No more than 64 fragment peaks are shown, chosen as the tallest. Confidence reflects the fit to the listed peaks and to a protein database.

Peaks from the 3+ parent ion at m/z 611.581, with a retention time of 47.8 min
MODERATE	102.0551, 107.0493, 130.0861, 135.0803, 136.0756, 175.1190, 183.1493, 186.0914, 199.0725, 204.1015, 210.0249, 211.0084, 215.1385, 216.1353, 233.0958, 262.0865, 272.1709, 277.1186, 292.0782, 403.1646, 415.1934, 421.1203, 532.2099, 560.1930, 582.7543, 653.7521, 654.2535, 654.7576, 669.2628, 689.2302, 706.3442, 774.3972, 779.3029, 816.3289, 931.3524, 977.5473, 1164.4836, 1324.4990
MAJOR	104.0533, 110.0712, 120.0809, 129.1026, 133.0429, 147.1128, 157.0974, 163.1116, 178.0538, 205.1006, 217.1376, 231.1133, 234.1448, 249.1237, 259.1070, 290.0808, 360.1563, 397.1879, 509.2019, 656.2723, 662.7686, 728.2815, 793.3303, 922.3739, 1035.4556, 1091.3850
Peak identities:
147.1128,y1 +K
234.1448,y2 +S
656.2723,y5 +FC[Carbamidomethyl]D
793.3303,y6 +H
922.3739,y7 +E
1035.4556,y8 +I
1164.4836,y9 +E
582.7543,y9^2+
728.2815,y11^2+ +MC[Carbamidomethyl]
277.1186,b2 +EF
509.2019,b4 +TM
662.7686,b10^2+
129.1026,y1-18
130.0861,y1-17
216.1353,y2-18
654.2535,y10-17^2+
259.1070,b2-18
360.1563,b3-18
102.0551,a1
249.1237,a2
205.1006,internal TM-28
233.0958,internal TM
262.0865,internal C[Carbamidomethyl]E-28
290.0808,internal C[Carbamidomethyl]E
292.0782,internal MC[Carbamidomethyl]
403.1646,internal C[Carbamidomethyl]EI
421.1203,internal MC[Carbamidomethyl]E
532.2099,internal C[Carbamidomethyl]EIE
560.1930,internal HFC[Carbamidomethyl]D
104.0533,imm(M)
110.0712,imm(H)
120.0809,imm(F)
133.0429,imm(C(cam))
654.7576,y10-17^2+ isotope
Possible peptides:
* EFTMC[Carbamidomethyl]EIEHFC[Carbamidomethyl]DSK (prob. 99%)
Formula: C77H113N19O27S3 | Share of listed intensity explained: 62% | Bonds covered: 11 of 13 | Order taken from the database: E1-F2, C11-D12

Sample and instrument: The proteins underwent trypsin digestion. The instrument was Q Exactive, and the fragmentation method was HCD.